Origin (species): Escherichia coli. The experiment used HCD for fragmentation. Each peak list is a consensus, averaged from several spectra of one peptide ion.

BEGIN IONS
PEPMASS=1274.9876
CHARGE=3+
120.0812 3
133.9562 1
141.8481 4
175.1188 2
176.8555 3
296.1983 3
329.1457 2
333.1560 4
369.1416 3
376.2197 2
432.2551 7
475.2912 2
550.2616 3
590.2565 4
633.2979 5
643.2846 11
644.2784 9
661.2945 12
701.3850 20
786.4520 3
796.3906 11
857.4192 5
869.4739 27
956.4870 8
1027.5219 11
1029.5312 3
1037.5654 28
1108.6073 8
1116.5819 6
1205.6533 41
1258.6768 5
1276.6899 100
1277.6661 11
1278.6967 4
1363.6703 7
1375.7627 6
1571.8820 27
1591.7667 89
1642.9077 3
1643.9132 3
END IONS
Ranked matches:
1) RPDN[Deamidated]GM[Oxidation]LSLGVSYRFGQGEVAPVVAPAPAPAPEVQTK [0.85]
2) anything else [0.15]
Theoretical neutral mass: 3821.9411 Da
Bond coverage: 11 of 36
Labelled peaks:
y3+: 376.22
y4+: 475.29
y6+: 701.39
y8+: 869.47
y10+: 1037.57
y11+: 1108.61
y12+: 1205.65
y13+: 1276.69
y14+: 1375.76
y16+: 1571.88
y16++: 786.45
y17+: 1642.91
y13-H2O+: 1258.68
internal PVV: 296.20
internal FGQ: 333.16
immonium F: 120.08
y17+ isotope: 1643.91